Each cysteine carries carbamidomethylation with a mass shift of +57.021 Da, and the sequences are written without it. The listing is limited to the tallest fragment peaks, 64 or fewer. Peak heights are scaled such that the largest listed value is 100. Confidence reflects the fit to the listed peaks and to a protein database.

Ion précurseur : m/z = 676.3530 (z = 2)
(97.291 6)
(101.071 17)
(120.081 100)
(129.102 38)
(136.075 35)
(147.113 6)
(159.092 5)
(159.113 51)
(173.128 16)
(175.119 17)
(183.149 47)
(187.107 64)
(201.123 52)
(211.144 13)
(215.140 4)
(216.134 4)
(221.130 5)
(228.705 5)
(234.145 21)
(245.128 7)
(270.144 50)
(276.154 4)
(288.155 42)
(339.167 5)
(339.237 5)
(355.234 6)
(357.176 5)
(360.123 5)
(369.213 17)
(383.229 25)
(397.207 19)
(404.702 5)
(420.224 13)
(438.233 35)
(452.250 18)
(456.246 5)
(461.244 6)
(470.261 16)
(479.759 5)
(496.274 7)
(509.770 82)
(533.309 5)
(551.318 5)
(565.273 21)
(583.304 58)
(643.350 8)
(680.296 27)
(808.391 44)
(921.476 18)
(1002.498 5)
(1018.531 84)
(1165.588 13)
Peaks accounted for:
175.119  y1 +R
565.273  y4 +FNE
680.296  y5 +D
808.391  y6 +K
404.702  y6 2+
921.476  y7 +I
461.244  y7 2+
1018.531  y8 +P
509.770  y8 2+
1165.588  y9 +F
583.304  y9 2+
187.107  b2 +SV
159.113  a2
183.149  internal PI-CO
211.144  internal PI
245.128  internal FP
339.237  internal PIK
120.081  imm(F)
First choice: SVFPIKDFNER
Chance of being right: 99%
Mods: none
Formula: C62H94N16O18
Precursor error: -1.3 ppm
Share of listed intensity explained: 56%
Backbone bonds with an ion: 7 of 10
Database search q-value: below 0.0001
Species: Caulobacter vibrioides
Order not shown by the fragments: S1-V2, F8-E10

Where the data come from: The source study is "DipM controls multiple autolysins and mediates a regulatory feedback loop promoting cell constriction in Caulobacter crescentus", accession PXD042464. Species of origin: Caulobacter vibrioides. Experimental condition: strain: NA1000 derivative; material: cells; extract: anti-FLAG co-immunoprecipitation after formaldehyde crosslinking. The protein sample was treated with trypsin for digestion. Mass spectrometer Q Exactive Plus, fragmentation HCD.